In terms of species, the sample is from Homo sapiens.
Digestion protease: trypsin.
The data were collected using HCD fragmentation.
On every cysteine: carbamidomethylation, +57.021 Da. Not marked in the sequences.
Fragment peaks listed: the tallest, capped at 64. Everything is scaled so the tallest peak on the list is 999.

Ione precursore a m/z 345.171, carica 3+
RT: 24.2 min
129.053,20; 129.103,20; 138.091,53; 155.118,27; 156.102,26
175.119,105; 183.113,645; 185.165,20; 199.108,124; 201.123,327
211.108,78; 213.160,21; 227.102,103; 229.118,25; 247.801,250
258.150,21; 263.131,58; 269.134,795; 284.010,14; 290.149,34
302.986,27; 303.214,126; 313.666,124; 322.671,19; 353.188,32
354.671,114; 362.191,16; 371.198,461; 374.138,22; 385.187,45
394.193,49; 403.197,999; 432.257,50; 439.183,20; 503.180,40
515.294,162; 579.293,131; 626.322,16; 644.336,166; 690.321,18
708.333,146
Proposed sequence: EVPEM(ox)EKR
Confidence: firm, 99%
Competing matches: none found
PTMs: oxidation on M5
Molecular formula: C42H72N12O16S
Monoisotopic mass: 1032.4910 Da
Intensity explained: 70%
Observed mass: 1032.491 Da
Order not fixed by the main ion series: E1-V2
What each peak is: 175.119 y(1), 201.123 a(2), 211.108 b(2)-H2O, 229.118 b(2), 258.150 y(4)-CH4SO 2+, 269.134 y(6) 3+, 290.149 y(4) 2+, 303.214 y(2), 322.671 y(5)-CH4SO 2+, 354.671 y(5) 2+, 371.198 y(6)-CH4SO 2+, 374.138 int(PEM(ox)), 394.193 y(6)-H2O 2+, 403.197 y(6) 2+, 432.257 y(3), 503.180 int(PEM(ox)E), 515.294 y(4)-CH4SO, 579.293 y(4), 644.336 y(5)-CH4SO, 690.321 y(5)-H2O, 708.333 y(5)